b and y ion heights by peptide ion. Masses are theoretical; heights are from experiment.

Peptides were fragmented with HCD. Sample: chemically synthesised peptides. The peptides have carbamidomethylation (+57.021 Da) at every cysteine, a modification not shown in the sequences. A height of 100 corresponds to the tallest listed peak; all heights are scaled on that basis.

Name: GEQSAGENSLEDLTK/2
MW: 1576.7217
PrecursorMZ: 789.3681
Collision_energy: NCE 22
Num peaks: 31
147.113 10 y1
187.071 16 b2
248.160 18 y2
315.130 29 b3
361.245 8 y3
402.162 21 b4
473.199 32 b5
476.271 18 y4
530.221 8 b6
553.272 1 y10 2+
588.791 1 y11 2+
605.314 14 y5
632.307 2 y12 2+
659.263 13 b7
696.336 53 y13 2+
718.398 8 y6
760.857 2 y14 2+
773.306 5 b8
805.430 16 y7
860.338 3 b9
919.473 30 y8
973.422 4 b10
1048.516 14 y9
1102.465 5 b11
1105.537 100 y10
1176.574 31 y11
1217.492 4 b12
1263.606 39 y12
1330.576 6 b13
1391.665 2 y13
1431.623 4 b14

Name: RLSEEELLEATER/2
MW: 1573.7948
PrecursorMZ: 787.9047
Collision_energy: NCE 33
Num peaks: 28
175.119 100 y1
270.192 5 b2
304.162 7 y2
357.224 3 b3
372.680 2 b6 2+
405.209 5 y3
429.222 6 b7 2+
476.246 55 y4
485.764 5 b8 2+
486.267 19 b4
550.285 4 b9 2+
605.289 8 y5
615.310 15 b5
636.328 3 b11 2+
718.373 9 y6
744.352 27 b6
831.457 19 y7
857.436 28 b7
960.500 14 y8
970.520 20 b8
1089.542 15 y9
1099.563 37 b9
1170.600 9 b10
1218.585 5 y10
1271.648 5 b11
1305.617 16 y11
1400.690 19 b12
1418.701 13 y12

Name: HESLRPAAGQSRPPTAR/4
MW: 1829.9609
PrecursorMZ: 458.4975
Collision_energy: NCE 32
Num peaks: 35
175.119 6 y1
222.632 1 y4 2+
246.156 1 y2
267.109 12 b2
271.158 5 y5 2+
312.167 9 b5 2+
347.204 1 y3
349.209 1 y6 2+
354.141 2 b3
392.725 1 y7 2+
396.212 1 b7 2+
403.555 3 y12 3+
430.894 8 b12 3+
431.730 1 b8 2+
444.257 5 y4
455.588 1 y13 3+
456.754 1 y8 2+
460.241 2 b9 2+
463.244 1 b13 3+
467.225 2 b4
485.265 4 y9 2+
493.283 2 y14 3+
520.783 7 y10 2+
522.294 56 y15 3+
524.270 5 b10 2+
529.278 2 b15 3+
541.309 18 y5
552.957 3 b16 3+
556.302 5 y11 2+
565.308 100 y16 3+
567.786 2 b11 2+
604.828 28 y12 2+
623.326 1 b5
645.837 1 b12 2+
682.879 1 y13 2+

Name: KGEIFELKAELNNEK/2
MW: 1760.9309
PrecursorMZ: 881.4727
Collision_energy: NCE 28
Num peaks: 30
147.113 6 y1
186.124 2 b2
276.155 8 y2
315.166 15 b3
390.198 18 y3
428.250 24 b4
504.241 16 y4
575.319 17 b5
617.325 17 y5
667.851 2 y11 2+
686.877 2 b12 2+
704.361 22 b6
724.393 6 y12 2+
743.899 6 b13 2+
746.368 12 y6
788.914 8 y13 2+
808.420 27 b14 2+
817.425 100 y14 2+
945.500 46 y8
1016.578 9 b9
1058.584 22 y9
1145.620 14 b10
1187.627 19 y10
1258.704 9 b11
1334.695 27 y11
1372.747 6 b12
1447.779 8 y12
1486.790 2 b13
1615.833 2 b14
1633.843 4 y14

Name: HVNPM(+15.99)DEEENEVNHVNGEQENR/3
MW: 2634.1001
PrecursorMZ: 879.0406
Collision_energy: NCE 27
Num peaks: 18
175.119 12 y1
237.135 100 b2
289.162 12 y2
351.178 45 b3
541.752 15 y9 2+
598.774 11 y10 2+
732.327 12 y6
769.851 12 y13 2+
845.842 23 b14 2+
846.370 63 y7
895.376 11 b15 2+
945.438 28 y8
963.415 9 y16 2+
1082.497 15 y9
1142.972 27 y19 2+
1196.540 18 y10
1199.994 26 y20 2+
1553.617 9 b13

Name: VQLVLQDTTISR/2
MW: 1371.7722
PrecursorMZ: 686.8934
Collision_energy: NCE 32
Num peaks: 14
175.119 10 y1
228.134 100 b2
262.151 6 y2
341.218 63 b3
375.235 2 y3
440.287 11 b4
467.254 2 y8 2+
476.283 5 y4
577.330 22 y5
692.357 23 y6
820.416 49 y7
933.500 99 y8
1032.568 62 y9
1145.652 78 y10

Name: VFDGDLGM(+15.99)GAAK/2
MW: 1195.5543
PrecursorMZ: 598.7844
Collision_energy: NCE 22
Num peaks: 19
147.113 6 y1
218.150 6 y2
247.144 69 b2
289.187 2 y3
346.208 6 y4
362.171 18 b3
419.193 4 b4
475.716 5 y10 2+
493.244 3 y5
549.250 34 y11 2+
550.265 37 y6
647.304 11 b6
663.349 18 y7
704.325 3 b7
778.376 11 y8
835.398 28 y9
950.425 100 y10
979.419 3 b10
1097.493 11 y11

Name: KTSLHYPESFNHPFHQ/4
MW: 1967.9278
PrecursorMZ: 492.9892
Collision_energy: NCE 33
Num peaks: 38
147.076 75 y1
230.150 2 b2
264.632 23 y4 2+
284.135 52 y2
284.166 41 b5 2+
333.161 8 y5 2+
365.698 11 b6 2+
390.183 4 y6 2+
413.856 38 y10 3+
430.266 20 b4
431.204 15 y3
463.717 3 y7 2+
468.211 5 y11 3+
481.233 3 b12 3+
507.233 22 y8 2+
513.897 10 y12 3+
528.257 80 y4
551.592 2 y13 3+
567.325 89 b5
571.754 13 y9 2+
580.602 7 y14 3+
595.796 4 b10 2+
608.294 5 b15 3+
614.285 23 y15 3+
620.281 100 y10 2+
652.817 6 b11 2+
665.315 7 y5
701.812 14 y11 2+
721.347 4 b12 2+
730.388 11 b6
770.342 3 y12 2+
779.358 9 y6
843.407 2 b14 2+
926.427 4 y7
1013.459 14 y8
1142.501 4 y9
1190.584 1 b10
1239.554 2 y10

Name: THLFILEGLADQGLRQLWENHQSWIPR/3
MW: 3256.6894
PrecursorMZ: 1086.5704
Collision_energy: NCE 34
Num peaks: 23
175.119 8 y1
239.114 100 b2
272.172 10 y2
352.198 84 b3
385.256 4 y3
499.266 36 b4
612.350 17 b5
658.367 3 y5
725.434 8 b6
854.477 6 b7
911.499 3 b8
923.485 5 y7
960.503 3 y15 2+
1024.532 45 y16 2+
1037.528 7 y8
1082.046 6 y17 2+
1117.564 11 y18 2+
1202.617 34 y20 2+
1267.138 23 y21 2+
1323.680 47 y22 2+
1380.222 28 y23 2+
1453.757 49 y24 2+
1510.299 36 y25 2+

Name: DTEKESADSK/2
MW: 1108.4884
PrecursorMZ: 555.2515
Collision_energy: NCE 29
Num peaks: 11
147.113 33 y1
217.082 10 b2
234.145 100 y2
447.214 18 y8 2+
497.738 25 y9 2+
507.241 5 y5
636.284 30 y6
761.331 6 b7
764.378 31 y7
876.358 47 b8
893.421 11 y8

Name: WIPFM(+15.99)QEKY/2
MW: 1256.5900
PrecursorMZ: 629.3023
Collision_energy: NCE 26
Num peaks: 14
182.081 3 y1
284.142 1 y4 2+
300.171 21 b2
310.176 2 y2
431.194 1 y6 2+
439.219 1 y3
479.721 69 y7 2+
536.263 1 y8 2+
567.277 1 y4
714.313 2 y5
861.381 3 y6
948.428 1 b7
958.434 100 y7
1071.518 1 y8

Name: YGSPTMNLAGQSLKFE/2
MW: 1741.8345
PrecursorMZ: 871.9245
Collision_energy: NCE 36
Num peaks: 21
148.060 10 y1
221.092 100 b2
295.129 49 y2
308.124 25 b3
423.224 90 y3
506.225 4 b5
536.308 14 y4
623.340 21 y5
637.265 5 b6
718.366 3 y13 2+
751.398 4 y6
808.420 28 y7
864.392 6 b8
879.457 31 y8
935.429 3 b9
992.541 14 y9
1106.584 20 y10
1237.625 13 y11
1338.672 9 y12
1435.725 6 y13
1522.757 2 y14

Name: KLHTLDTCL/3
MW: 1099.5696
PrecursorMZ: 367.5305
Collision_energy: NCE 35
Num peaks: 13
132.102 100 y1
190.126 1 b3 2+
240.650 6 b4 2+
242.186 11 b2
292.133 4 y2
297.192 12 b5 2+
354.706 74 b6 2+
379.245 36 b3
405.229 45 b7 2+
480.293 21 b4
593.377 18 b5
708.404 37 b6
809.452 7 b7